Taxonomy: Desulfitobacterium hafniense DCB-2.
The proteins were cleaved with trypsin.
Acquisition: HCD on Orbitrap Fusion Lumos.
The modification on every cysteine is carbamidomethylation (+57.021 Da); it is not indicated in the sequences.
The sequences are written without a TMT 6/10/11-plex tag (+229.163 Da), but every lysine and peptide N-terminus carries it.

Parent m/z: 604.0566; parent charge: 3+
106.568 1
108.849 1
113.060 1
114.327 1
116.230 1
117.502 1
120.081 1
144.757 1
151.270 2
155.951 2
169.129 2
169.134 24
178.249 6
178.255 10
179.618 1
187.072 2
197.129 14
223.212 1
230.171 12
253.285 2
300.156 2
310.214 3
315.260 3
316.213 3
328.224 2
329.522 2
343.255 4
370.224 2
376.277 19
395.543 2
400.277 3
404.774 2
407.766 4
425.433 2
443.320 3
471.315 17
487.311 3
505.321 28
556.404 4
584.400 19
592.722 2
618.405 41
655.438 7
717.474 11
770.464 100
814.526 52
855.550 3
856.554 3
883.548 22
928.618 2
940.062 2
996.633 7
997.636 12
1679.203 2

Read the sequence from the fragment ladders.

The precursor is at m/z 604.0566, its charge is 3+, and its neutral mass is 1809.148 Da.

Here is the y series, read from the C-terminus and starting from water plus a proton (19.018):
y1 376.277: +357.259 = K(+229.16)
y2 505.321: +129.044 = E
y3 618.405: +113.084 = L/I
y4 717.474: +99.069 = V
y5 814.526: +97.052 = P
Gap between the last y ion and the whole peptide (MH+): 995.63 = an unread stretch

Beginning at a proton (1.007), read the b ions from the N-terminus:
b1 343.255: +342.248 = L/I with the terminal +229.16
b2 400.277: +57.022 = G
b3 471.315: +71.038 = A
b4 584.400: +113.085 = L/I
b5 655.438: +71.038 = A
b6 770.464: +115.026 = D
b7 883.548: +113.084 = L/I
b8 996.633: +113.085 = L/I

The match is IGAIADILPVLEK (calculated mass 1809.138 Da). Caveat: nothing in these steps tells L from I.

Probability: 99%
Peak labels:
y1 +K	376.28
y2 +E	505.32
y3 +L	618.41
y4 +V	717.47
y5 +P	814.53
y5++	407.77
b1 +I	343.26
b2 +G	400.28
b3 +A	471.32
b4 +I	584.40
b5 +A	655.44
b6 +D	770.46
b7 +I	883.55
b8 +L	996.63
y2-H2O	487.31
a1	315.26
a3	443.32
a4	556.40
a7	855.55
internal PV-CO	169.13
internal AD	187.07
internal PV	197.13
internal IAD	300.16
internal LPV	310.21
whole tag	230.17
a7 13C	856.55